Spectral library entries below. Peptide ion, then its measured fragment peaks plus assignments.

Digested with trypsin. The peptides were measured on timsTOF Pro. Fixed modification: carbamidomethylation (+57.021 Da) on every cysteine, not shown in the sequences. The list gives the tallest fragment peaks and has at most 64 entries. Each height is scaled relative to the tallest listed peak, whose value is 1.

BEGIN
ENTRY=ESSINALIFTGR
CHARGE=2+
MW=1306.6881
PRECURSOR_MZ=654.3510
M/Z intensity ion
268.091 0.02
282.143 0.02
286.104 0.06 b3-H2O
299.169 0.05 internal INA
304.112 0.04 b3
315.164 0.02 internal SIN
316.160 0.03 y3-NH3
333.185 0.04 y3
335.167 0.02
353.179 0.08
371.190 0.04
381.176 0.02
386.201 0.02 internal SINA
399.187 0.06 b4-H2O
407.152 0.01
412.253 0.02 internal INAL
428.202 0.02
436.254 0.01
438.193 0.02
445.237 0.02
464.273 0.02
468.203 0.04
469.213 0.02
471.289 0.02
473.236 0.02
480.254 0.35 y4
486.214 0.03
513.223 0.03
514.211 0.02 b5-NH3
521.230 0.02
531.239 0.02 b5
539.236 0.03
541.297 0.05
545.258 0.03
552.328 0.02
584.264 0.19 b6-H2O
588.259 0.02
593.339 0.48 y5
602.276 0.07 b6
632.285 0.03
645.833 0.02 prec-NH3^2+
652.327 0.03
665.306 0.02
679.338 0.02
680.328 0.04
706.423 0.54 y6
715.371 0.03
765.411 0.02
776.352 0.01
777.459 0.42 y7
779.352 0.04
782.414 0.05
828.930 0.02
847.472 0.02
874.476 0.10 y8-NH3
891.501 1.00 y8
902.476 0.07
909.464 0.01
1004.585 0.04 y9
1005.595 0.06
1074.589 0.02 y10-NH3
1081.464 0.02
1091.615 0.05 y10
1178.649 0.02 y11
END
Confidence in the match: high, 99%